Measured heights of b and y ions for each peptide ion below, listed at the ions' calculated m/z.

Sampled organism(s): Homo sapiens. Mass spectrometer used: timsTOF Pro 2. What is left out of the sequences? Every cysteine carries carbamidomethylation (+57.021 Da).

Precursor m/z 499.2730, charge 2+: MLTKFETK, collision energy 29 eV
-----
248.160 [0.390] y2
346.180 [0.224] b3
377.203 [0.103] y3
474.274 [0.139] b4
524.271 [0.587] y4
621.343 [0.282] b5
652.366 [0.238] y5
750.385 [0.229] b6
753.414 [1.000] y6
866.498 [0.619] y7
-----

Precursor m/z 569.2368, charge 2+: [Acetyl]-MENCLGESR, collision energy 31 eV
-----
262.151 [0.272] y2
303.101 [0.128] b2
391.194 [0.329] y3
417.144 [0.179] b3
448.215 [1.000] y4
561.299 [0.508] y5
577.174 [0.266] b4
721.330 [0.851] y6
835.373 [0.432] y7
964.415 [0.253] y8
-----

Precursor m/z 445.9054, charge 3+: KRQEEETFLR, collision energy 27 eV
-----
288.203 [0.652] y2
435.271 [0.690] y3
536.319 [1.000] y4
542.305 [0.342] b4
604.307 [0.551] y9++
665.362 [0.759] y5
671.347 [0.354] b5
794.404 [0.291] y6
800.390 [0.171] b6
-----

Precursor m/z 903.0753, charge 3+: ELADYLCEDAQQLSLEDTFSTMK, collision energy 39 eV
-----
278.153 [0.296] y2
379.201 [0.852] y3
429.198 [0.416] b4
466.233 [0.535] y4
536.255 [0.500] y9++
592.261 [0.416] b5
613.301 [0.591] y5
636.313 [0.211] y11++
700.342 [0.338] y12++
705.345 [0.359] b6
714.349 [0.282] y6
764.372 [0.401] y13++
829.376 [1.000] y7
865.376 [0.268] b7
921.925 [0.620] y16++
958.419 [0.345] y8
994.419 [0.549] b8
1001.940 [0.352] y17++
1071.503 [0.380] y9
1109.446 [0.753] b9
1158.535 [0.331] y10
1180.483 [0.458] b10
1271.619 [0.253] y11
1308.541 [0.289] b11
1399.677 [0.155] y12
1436.600 [0.465] b12
-----

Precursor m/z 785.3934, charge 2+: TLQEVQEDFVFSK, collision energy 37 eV
-----
234.145 [0.362] y2
343.198 [0.286] b3
381.213 [0.307] y3
472.240 [1.000] b4
480.282 [0.261] y4
571.309 [0.126] b5
627.350 [0.206] y5
699.367 [0.196] b6
742.377 [0.563] y6
871.420 [0.452] y7
999.478 [0.156] y8
1090.505 [0.136] b9
1098.547 [0.417] y9
1227.589 [0.437] y10
1355.648 [0.292] y11
-----

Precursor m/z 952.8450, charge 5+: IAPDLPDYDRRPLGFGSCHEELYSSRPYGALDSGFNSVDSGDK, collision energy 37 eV
-----
406.193 [0.576] y4
521.220 [0.525] y5
556.746 [0.992] y11++
620.289 [0.508] y6
706.320 [0.356] y14++
707.321 [0.983] y7
821.364 [0.585] y8
968.432 [0.313] y9
1015.991 [0.551] b18++
1025.453 [0.424] y10
1029.972 [0.542] y20++
1111.503 [0.424] y21++
1112.485 [1.000] y11
1168.046 [0.458] y22++
1227.512 [0.602] y12
1232.567 [0.788] y23++
1297.088 [0.525] y24++
-----